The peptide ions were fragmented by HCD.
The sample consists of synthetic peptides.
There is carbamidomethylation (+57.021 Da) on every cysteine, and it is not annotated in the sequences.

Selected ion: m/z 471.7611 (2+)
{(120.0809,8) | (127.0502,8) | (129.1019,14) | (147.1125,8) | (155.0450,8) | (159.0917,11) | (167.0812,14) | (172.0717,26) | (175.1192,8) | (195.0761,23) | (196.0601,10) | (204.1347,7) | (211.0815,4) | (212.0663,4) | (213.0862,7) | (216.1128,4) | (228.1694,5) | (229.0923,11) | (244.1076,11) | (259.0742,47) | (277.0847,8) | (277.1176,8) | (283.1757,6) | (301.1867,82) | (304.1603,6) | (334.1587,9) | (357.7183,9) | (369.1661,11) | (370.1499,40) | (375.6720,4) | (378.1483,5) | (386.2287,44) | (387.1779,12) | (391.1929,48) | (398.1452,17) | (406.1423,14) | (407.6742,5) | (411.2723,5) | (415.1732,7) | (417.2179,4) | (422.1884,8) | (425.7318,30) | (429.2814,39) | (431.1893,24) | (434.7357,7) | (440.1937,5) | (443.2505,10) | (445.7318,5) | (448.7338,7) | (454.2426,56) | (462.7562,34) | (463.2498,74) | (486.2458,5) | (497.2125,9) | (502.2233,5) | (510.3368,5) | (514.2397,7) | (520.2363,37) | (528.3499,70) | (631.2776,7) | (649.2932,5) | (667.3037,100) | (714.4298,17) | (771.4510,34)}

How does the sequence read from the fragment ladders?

A neutral mass of 941.508 Da follows from the precursor at m/z 471.7611 with charge 2+.

y ladder as read from the C-terminus, with water plus a proton (19.018) as the base:
y1 147.1125: +128.0947 = K
y2 204.1347: +57.0222 = G
y3 301.1867: +97.0520 = P
y4 429.2814: +128.0947 = K
y5 528.3499: +99.0685 = V
y6 714.4298: +186.0799 = W
y7 771.4510: +57.0212 = G
Step from the final y ion to the whole peptide (MH+): 171.06 = possibly G + N (order not shown)

The b-ion series, read from the N-terminus, with a start of 1.007 (one proton):
b2 172.0717: +171.0644 = possibly G + N (order not shown)
b3 229.0923: +57.0206 = G
b4 415.1732: +186.0809 = W
b5 514.2397: +99.0665 = V

These steps get as far as {171.0644}GWVKPGK, leaving the gaps open.

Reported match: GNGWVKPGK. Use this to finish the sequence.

- GN: calculated 171.064, observed 171.0644
The peptide's calculated mass is 941.508 Da.

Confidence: 99%
Peak annotations:
y(1)-H2O: 129.1019
y(1): 147.1125
b(2)-NH3: 155.0450
W immonium: 159.0917
b(2): 172.0717
y(2): 204.1347
b(3)-H2O: 211.0815
b(3)-NH3: 212.0663
GW-CO internal: 216.1128
VK internal: 228.1694
b(3): 229.0923
GW internal: 244.1076
y(3)-H2O: 283.1757
y(3): 301.1867
y(6)^2+: 357.7183
y(7)^2+: 386.2287
a(4): 387.1779
b(4)-NH3: 398.1452
y(4)-H2O: 411.2723
b(4): 415.1732
y(4): 429.2814
y(8)-NH3^2+: 434.7357
y(8)^2+: 443.2505
precursor-H2O^2+: 462.7562
precursor-NH3^2+: 463.2498
a(5): 486.2458
b(5)-NH3: 497.2125
b(5): 514.2397
y(5): 528.3499
y(6): 714.4298
y(7): 771.4510